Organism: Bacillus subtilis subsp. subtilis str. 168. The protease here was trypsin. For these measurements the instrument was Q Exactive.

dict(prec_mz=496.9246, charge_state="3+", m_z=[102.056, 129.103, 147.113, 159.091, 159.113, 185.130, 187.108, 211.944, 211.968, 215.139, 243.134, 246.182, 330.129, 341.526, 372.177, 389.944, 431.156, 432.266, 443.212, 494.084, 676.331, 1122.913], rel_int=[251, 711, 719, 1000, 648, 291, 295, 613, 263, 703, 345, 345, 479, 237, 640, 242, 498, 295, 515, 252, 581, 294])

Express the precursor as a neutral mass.
Using (m/z − 1.00728) × 3, the mass is 1487.752 Da.

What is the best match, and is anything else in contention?
LEEALASVEDWVK (0.99)

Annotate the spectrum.
y1 at 147.113, y2 at 246.182, y3 at 432.266, y5 at 676.331, b2 at 243.134, b3 at 372.177, b4 at 443.212, y1-18 at 129.103, a2 at 215.139, int SV-28 at 159.113, int AL at 185.130, int SV at 187.108, int EEA at 330.129, int EDW at 431.156, imm E at 102.056, imm W at 159.091